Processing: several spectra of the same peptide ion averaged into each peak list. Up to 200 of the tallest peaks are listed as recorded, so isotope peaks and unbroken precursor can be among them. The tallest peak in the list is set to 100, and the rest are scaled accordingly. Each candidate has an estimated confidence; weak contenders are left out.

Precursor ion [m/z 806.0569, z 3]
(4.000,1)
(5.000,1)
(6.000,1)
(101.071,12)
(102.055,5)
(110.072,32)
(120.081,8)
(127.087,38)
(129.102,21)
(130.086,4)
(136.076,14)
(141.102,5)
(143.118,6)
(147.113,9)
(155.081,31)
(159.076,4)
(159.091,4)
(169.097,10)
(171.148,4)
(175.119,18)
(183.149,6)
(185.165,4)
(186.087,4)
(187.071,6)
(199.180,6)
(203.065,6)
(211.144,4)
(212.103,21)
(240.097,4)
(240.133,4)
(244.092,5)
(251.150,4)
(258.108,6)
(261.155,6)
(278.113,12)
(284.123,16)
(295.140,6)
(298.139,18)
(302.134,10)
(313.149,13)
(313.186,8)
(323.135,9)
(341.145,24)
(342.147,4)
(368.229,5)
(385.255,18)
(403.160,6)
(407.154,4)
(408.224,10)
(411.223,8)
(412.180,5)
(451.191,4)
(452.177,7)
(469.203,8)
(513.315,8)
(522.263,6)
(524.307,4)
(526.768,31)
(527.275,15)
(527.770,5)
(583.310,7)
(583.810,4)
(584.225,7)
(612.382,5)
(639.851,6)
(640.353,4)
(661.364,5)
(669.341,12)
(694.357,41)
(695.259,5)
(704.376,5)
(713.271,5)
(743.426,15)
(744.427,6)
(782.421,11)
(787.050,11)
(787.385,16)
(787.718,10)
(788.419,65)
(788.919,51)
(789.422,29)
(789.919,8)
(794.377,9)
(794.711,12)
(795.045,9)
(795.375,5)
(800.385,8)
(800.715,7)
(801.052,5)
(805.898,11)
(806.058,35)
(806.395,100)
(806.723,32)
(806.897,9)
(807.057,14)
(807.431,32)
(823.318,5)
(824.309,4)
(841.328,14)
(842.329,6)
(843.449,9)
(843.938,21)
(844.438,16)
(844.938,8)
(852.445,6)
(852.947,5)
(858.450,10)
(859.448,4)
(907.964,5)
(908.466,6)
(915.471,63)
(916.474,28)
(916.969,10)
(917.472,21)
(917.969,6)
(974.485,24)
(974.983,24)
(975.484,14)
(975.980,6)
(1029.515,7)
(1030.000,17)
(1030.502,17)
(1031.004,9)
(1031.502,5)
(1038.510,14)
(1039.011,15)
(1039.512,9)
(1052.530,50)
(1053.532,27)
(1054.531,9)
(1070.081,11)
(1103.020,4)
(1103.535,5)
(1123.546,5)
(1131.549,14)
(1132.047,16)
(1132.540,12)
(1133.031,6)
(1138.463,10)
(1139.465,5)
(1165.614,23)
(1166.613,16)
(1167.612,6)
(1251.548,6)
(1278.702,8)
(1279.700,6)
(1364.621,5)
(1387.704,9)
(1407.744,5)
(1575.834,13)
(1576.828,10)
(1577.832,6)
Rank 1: GPGEQDEQPAEILHGDMVQPLR (99%)
Mods: none
Annotation: 788.419 is y_14++; 915.471 is y_8; 788.919 is y_14++ iso1; 1052.530 is y_9; 127.087 is a_2; 806.058 is parent+++; 110.072 is immonium H; 526.768 is y_9++; 155.081 is b_2; 789.422 is y_14++ iso2; 916.474 is y_8 iso1; 1053.532 is y_9 iso1; 974.485 is y_17++; 974.983 is y_17++ iso1; 341.145 is b_4; 1165.614 is y_10; 917.472 is y_8 iso2; 843.938 is y_15-NH3++; 212.103 is b_3; 385.255 is y_3; 175.119 is y_1; 298.139 is int. PAE; 1030.502 is y_18-NH3++ iso1; 1030.000 is y_18-NH3++; 1132.047 is y_20++ iso1; 844.438 is y_15-NH3++ iso1; 787.385 is y_21+++ iso1; 1166.613 is y_10 iso1; 284.123 is int. PGE; 743.426 is y_6; 527.275 is y_9++ iso1; 1039.011 is y_18++ iso1; 1131.549 is y_20++; 975.484 is y_17++ iso2; 841.328 is b_8; 1038.510 is y_18++; 1575.834 is y_14; 313.149 is a_4; 101.071 is immonium Q; 1132.540 is y_20++ iso2; 787.050 is y_21+++; 1576.828 is y_14 iso1; 1138.463 is b_11; 169.097 is int. PA; 787.718 is y_21+++ iso2; 858.450 is y_7; 843.449 is y_15-H2O++; 1031.004 is y_18-NH3++ iso2; 323.135 is b_4-H2O; 1054.531 is y_9 iso2; 1039.512 is y_18++ iso2; 411.223 is int. PAEI; 469.203 is b_5; 800.385 is parent-NH3+++; 1278.702 is y_11; 844.938 is y_15-NH3++ iso2; 789.919 is y_14++ iso3; 513.315 is y_4; 1029.515 is y_18-H2O++; 584.225 is b_6; 583.310 is y_10++; 800.715 is parent-NH3+++ iso1; 452.177 is b_5-NH3; 187.071 is int. GE; 258.108 is int. EQ; 744.427 is y_6 iso1; 1279.700 is y_11 iso1; 1251.548 is b_12; 852.445 is y_15++; 908.466 is y_16-H2O++ iso1; 1577.832 is y_14 iso2; 1133.031 is y_20++ iso3; 1167.612 is y_10 iso2; 842.329 is b_8 iso1; 639.851 is y_11++; 975.980 is y_17++ iso3; 183.149 is int. PL-CO; 403.160 is int. GDMV; 244.092 is int. QD; 1139.465 is b_11 iso1; 1031.502 is y_18-NH3++ iso3; 704.376 is y_12++; 527.770 is y_9++ iso2; 661.364 is int. PAEILH; 102.055 is immonium E; 907.964 is y_16-H2O++; 1364.621 is b_13; 412.180 is int. PGEQ; 141.102 is int. PA-CO; 852.947 is y_15++ iso1; 1407.744 is y_12; 612.382 is y_5; 823.318 is b_8-H2O; 713.271 is b_7; 368.229 is y_3-NH3; 801.052 is parent-NH3+++ iso2; 695.259 is b_7-H2O; 859.448 is y_7 iso1; 824.309 is b_8-NH3; 583.810 is y_10++ iso1; 640.353 is y_11++ iso1; 211.144 is int. PL; 524.307 is int. PAEIL; 159.076 is int. GE-CO; 451.191 is b_5-H2O; 251.150 is int. LH; 342.147 is b_4 iso1; 240.097 is int. EQ-H2O

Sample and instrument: The biological source of the sample is Escherichia coli. Peptide fragmentation: HCD.